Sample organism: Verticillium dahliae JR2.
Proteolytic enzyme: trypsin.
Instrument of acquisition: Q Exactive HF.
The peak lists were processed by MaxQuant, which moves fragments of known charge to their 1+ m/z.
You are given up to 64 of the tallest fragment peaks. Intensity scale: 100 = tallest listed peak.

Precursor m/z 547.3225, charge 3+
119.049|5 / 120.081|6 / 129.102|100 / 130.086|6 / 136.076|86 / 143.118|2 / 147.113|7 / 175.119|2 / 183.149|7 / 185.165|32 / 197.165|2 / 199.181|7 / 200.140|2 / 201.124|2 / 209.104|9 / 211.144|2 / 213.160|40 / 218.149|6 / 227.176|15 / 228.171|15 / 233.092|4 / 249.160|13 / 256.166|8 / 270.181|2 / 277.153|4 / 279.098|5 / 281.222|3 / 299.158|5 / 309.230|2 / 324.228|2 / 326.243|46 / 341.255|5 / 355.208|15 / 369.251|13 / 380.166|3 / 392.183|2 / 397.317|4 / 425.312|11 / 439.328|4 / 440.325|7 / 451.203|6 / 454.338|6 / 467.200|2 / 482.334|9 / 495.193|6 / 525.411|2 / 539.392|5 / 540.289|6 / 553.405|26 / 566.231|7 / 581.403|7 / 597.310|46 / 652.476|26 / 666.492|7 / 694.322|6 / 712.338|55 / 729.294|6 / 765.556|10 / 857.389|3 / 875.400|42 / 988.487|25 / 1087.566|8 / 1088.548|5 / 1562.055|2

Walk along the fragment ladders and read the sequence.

Charge 3+ and m/z 547.3225 put the neutral mass of the precursor at 1638.946 Da.

Here is the y series, read from the C-terminus and starting from water plus a proton (19.018):
y1 147.113: +128.095 = K
y2 218.149: +71.036 = A
y3 355.208: +137.059 = H
y5 540.289: +185.081 = a gap that could be A + N, or G + Q
y6 597.310: +57.021 = G
y7 712.338: +115.028 = D
y8 875.400: +163.062 = Y
y9 988.487: +113.087 = L/I
Last y ion to whole peptide (MH+): 651.47 = a gap (residues unknown)

b ladder, read from the N-terminal end, beginning with a proton (1.007):
b2 228.171: +227.164 = a gap that could be K + V
b4 440.325: +212.154 = a gap that could be L/I + V
b5 553.405: +113.080 = L/I
b6 652.476: +99.071 = V
b7 765.556: +113.080 = L/I

Reading, N- to C-terminus: (227.164 Da)(212.154 Da)LVLYDG(185.081 Da)HAK (unresolved stretches are given as masses). I and L are not distinguished.

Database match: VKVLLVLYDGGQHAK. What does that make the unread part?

227.164 = VK (calculated 227.163)
212.154 = VL (calculated 212.152)
185.081 = GQ (calculated 185.080)
The peptide's calculated mass is 1638.946 Da.

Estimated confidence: 99%
Identified fragments: 129.102 [y1-H2O] | 136.076 [immonium Y] | 712.338 [y7] | 326.243 [int VLL] | 597.310 [y6] | 875.400 [y8] | 213.160 [int VL] | 185.165 [int VL-CO] | 652.476 [b6] | 553.405 [b5] | 988.487 [y9] | 355.208 [y3] | 227.176 [int LL] | 228.171 [b2] | 249.160 [int LY-CO] | 425.312 [int VLLV] | 765.556 [b7] | 209.104 [int HA] | 440.325 [b4] | 199.181 [int LL-CO] | 147.113 [y1] | 694.322 [y7-H2O] | 540.289 [y5] | 454.338 [int KVLL] | 218.149 [y2] | 130.086 [y1-NH3] | 279.098 [int YD] | 341.255 [int KVL] | 299.158 [y6++] | 439.328 [int LLVL] | 277.153 [int LY] | 857.389 [y8-H2O] | 380.166 [int GGQH] | 392.183 [int LYD] | 525.411 [a5] | 309.230 [b3-H2O] | 201.124 [y2-NH3] | 211.144 [b2-NH3] | 200.140 [y2-H2O]